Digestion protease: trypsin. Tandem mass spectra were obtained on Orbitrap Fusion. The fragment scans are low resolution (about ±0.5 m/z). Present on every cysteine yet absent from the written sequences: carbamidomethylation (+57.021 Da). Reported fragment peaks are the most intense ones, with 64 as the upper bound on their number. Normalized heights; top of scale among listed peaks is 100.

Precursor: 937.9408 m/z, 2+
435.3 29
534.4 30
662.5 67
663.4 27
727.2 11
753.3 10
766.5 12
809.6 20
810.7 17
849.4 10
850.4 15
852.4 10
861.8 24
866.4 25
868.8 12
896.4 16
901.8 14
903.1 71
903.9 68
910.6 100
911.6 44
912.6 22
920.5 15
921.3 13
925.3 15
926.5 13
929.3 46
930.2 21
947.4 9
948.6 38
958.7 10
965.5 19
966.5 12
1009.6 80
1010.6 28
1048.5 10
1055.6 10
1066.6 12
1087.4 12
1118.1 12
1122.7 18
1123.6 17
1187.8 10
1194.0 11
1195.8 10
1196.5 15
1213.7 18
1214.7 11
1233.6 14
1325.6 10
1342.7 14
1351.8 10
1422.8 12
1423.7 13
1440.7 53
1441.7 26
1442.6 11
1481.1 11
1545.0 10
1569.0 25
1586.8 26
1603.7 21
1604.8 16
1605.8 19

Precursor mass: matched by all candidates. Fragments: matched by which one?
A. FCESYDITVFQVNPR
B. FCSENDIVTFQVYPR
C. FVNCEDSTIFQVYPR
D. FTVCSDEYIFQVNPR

B - FCSENDIVTFQVYPR.

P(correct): 0.99
Ions assigned:
y3: 435.3
y4: 534.4
y5: 662.5
y5 isotope: 663.4
b6: 753.3
y6: 809.6
b7-NH3: 849.4
b7: 866.4
y7: 910.6
y7 isotope: 911.6
prec-H2O++: 929.3
b8-H2O: 947.4
b8: 965.5
b8 isotope: 966.5
y8: 1009.6
y8 isotope: 1010.6
b9-H2O: 1048.5
b9: 1066.6
y9: 1122.7
b10-NH3: 1196.5
b10: 1213.7
b10 isotope: 1214.7
y11: 1351.8
b12-H2O: 1422.8
b12-NH3: 1423.7
b12: 1440.7
b12 isotope: 1441.7
b13-NH3: 1586.8
b13: 1603.7
b13 isotope: 1604.8